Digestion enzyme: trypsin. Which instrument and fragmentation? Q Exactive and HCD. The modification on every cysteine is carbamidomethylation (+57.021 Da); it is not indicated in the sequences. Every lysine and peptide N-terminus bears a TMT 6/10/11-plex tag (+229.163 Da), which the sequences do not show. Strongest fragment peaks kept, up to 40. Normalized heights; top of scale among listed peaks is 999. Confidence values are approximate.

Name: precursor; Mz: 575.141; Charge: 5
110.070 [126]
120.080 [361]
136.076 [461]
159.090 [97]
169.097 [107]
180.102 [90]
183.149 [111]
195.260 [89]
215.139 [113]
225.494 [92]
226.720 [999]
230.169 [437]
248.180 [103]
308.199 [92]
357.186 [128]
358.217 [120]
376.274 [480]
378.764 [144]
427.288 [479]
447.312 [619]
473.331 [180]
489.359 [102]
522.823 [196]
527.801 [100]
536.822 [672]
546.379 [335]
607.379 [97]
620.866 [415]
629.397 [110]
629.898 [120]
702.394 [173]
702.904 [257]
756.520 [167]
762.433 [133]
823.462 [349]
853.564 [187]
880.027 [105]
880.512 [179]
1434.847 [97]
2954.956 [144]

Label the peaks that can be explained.
376.274,y_1
447.312,y_2
546.379,y_3
756.520,y_5
378.764,y_5²⁺
853.564,y_6
427.288,y_6²⁺
536.822,b_5²⁺
620.866,b_7²⁺
702.394,b_8²⁺
823.462,b_10²⁺
169.097,int(PA)
308.199,int(PPL)
136.076,immonium Y
230.169,tag ion
702.904,b_8²⁺+i

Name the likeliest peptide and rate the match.
EELNKPAYLEILM[Oxidation]PPLVAK [0.99]